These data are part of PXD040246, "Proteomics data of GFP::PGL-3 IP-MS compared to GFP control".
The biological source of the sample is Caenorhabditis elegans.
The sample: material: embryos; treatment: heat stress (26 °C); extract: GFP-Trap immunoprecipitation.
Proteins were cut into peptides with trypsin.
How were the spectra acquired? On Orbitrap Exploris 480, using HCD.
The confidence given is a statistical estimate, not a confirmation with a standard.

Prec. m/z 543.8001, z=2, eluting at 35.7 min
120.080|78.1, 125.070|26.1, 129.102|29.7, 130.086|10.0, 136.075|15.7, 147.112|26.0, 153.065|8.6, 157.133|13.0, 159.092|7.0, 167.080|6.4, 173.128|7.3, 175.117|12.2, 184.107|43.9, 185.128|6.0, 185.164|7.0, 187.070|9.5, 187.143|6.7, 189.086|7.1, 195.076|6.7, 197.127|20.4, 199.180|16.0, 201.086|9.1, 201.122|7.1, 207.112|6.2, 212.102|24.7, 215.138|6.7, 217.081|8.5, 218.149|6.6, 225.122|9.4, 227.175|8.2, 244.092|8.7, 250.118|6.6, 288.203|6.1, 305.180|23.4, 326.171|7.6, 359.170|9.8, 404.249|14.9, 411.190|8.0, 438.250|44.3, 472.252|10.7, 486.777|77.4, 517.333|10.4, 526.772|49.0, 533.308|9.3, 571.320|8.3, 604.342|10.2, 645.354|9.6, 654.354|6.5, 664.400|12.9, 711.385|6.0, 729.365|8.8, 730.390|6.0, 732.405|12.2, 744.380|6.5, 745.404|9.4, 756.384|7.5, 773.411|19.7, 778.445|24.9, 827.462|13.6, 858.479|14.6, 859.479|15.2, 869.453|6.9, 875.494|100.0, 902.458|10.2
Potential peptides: {"NPPNFLVGTK": "confident"}
Molecular formula: C50H79N13O14
Mass error: -1.2 ppm
Explained intensity: 53%
Source protein: NADPH-dependent diflavin oxidoreductase 1 (fre-1, G5EGH9)
Location: 289-298
Peak identities: 875.494: y8 | 120.080: F immonium | 486.777: y9++ | 438.250: y8++ | 184.107: a2 | 129.102: y1-H2O | 147.112: y1 | 778.445: y7 | 212.102: b2 | 305.180: y3 | 404.249: y4 | 664.400: y6 | 472.252: int PNFL | 517.333: y5 | 130.086: y1-NH3 | 359.170: int PNF | 571.320: int PNFLV | 195.076: b2-NH3